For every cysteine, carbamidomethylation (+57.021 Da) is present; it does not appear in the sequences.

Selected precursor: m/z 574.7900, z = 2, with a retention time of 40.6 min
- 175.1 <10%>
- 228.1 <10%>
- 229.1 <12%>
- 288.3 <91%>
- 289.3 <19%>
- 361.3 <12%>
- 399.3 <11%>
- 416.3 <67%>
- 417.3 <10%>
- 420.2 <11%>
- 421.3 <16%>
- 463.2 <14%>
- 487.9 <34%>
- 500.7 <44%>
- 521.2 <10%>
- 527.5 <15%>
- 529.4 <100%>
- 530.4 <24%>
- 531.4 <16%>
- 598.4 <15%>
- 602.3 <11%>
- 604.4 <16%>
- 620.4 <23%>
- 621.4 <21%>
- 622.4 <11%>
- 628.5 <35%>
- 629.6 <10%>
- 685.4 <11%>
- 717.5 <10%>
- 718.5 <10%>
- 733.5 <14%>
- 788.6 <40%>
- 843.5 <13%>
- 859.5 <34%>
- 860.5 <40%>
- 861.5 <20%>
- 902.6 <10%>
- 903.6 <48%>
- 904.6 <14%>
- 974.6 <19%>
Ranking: {"SSADCVLQLR": "very high, 99%"}
Bonds covered: 7 of 9
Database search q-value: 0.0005
Order taken from the database: L9-R10
Marked peaks: b2 or y1 (175.1), b3-H2O (228.1), y2 (288.3), b4 (361.3), y3-NH3 (399.3), y3 (416.3), y3+i (417.3), y8(2+) (487.9), b5 (521.2), y4 (529.4), y4+i (530.4), b6-H2O (602.3), b6 (620.4), y5 (628.5), y5+i (629.6), b7 (733.5), y6 (788.6), b8-H2O (843.5), y7 (903.6), y7+i (904.6), y8 or b9 (974.6)

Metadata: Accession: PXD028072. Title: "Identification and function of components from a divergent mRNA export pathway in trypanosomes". Taxonomy: Trypanosoma cruzi Dm28c. Sample details: strain: Dm28c; treatment: pull-down bait TceIF4AIII. Enzyme used for proteolysis: trypsin. Acquired on LTQ Orbitrap XL ETD. MS2 resolution: low (0.5 m/z tolerance).